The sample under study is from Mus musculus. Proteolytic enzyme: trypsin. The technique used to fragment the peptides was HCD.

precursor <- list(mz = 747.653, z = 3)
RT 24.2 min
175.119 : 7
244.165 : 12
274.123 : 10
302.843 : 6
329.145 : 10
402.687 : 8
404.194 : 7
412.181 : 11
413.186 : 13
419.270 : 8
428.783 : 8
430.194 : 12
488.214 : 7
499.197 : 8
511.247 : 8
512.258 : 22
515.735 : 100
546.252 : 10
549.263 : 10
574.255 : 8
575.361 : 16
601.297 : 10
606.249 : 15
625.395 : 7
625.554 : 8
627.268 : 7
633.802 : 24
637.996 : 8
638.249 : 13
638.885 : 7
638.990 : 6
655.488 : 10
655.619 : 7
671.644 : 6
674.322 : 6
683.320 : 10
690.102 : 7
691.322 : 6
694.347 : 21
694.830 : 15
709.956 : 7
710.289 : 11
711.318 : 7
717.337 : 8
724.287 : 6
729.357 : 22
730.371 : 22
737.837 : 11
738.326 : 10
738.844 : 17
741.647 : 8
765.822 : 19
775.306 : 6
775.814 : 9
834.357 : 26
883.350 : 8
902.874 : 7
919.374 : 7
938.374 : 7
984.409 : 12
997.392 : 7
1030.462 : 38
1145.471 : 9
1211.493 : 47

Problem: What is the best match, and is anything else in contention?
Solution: IC[Carbamidomethyl]YHHGDNVDPEERDC[Carbamidomethyl]PK
Match probability: 99%
Other candidates: none in contention

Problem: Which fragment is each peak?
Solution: 244.165 = y2 | 274.123 = b2 | 329.145 = internal DNV | 402.687 = y6++ | 404.194 = y3 | 499.197 = b8++ | 515.735 = y8++ | 546.252 = a4 | 574.255 = b4 | 606.249 = b10++ | 627.268 = internal PEERD | 709.956 = y17+++ | 710.289 = b12-H2O++ | 741.647 = prec-H2O+++ | 765.822 = y13++ | 775.306 = b13-NH3++ | 775.814 = b13-NH3++ 13C | 834.357 = y14++ | 883.350 = b7 | 902.874 = y15++ | 919.374 = b15++ | 984.409 = y16++ | 997.392 = b8 | 1030.462 = y8 | 1145.471 = y9 | 1211.493 = b10